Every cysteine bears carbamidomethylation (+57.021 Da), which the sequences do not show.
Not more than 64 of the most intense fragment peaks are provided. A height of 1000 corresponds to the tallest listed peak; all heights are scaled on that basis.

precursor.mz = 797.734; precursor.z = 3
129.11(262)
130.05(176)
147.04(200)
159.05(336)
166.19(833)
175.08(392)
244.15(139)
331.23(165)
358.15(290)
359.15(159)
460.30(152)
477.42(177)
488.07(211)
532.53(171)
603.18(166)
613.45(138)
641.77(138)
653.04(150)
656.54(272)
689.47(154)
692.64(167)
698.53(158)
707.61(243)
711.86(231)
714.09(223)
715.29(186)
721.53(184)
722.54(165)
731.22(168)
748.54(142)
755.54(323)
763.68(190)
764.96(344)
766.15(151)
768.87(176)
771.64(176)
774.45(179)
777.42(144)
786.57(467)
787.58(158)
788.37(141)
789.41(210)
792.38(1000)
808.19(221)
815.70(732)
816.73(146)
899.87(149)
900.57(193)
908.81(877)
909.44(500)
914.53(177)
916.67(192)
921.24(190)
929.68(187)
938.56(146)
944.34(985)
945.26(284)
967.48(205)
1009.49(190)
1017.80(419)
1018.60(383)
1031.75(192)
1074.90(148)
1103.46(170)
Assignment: WGNFAWTDENQKKANEILAR, probability 99%
Calculated mass: 2390.1767 Da
Bonds covered: 11 of 19
Precursor neutral mass: 2390.180 Da
Order taken from the database: E9-K12, A14-A19
Annotation: immonium W 159.05, y1 175.08, b2 244.15, b3 358.15, y12(2+) 707.61, y13(2+) 764.96, y7 786.57, y7 M+1 787.58, y14(2+) 815.70, y15(2+) 908.81, y8 914.53, y16(2+) 944.34, y17(2+) 1017.80, y18(2+) 1074.90, y19(2+) 1103.46

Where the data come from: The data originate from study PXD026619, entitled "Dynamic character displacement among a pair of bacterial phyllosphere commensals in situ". Organisms in this study: Rhizobium sp. Leaf68 and Sphingomonas sp. Leaf257. For digestion, trypsin was used. Acquisition: HCD on Orbitrap Fusion. Low-resolution MS/MS; allow 0.5 m/z on fragment masses.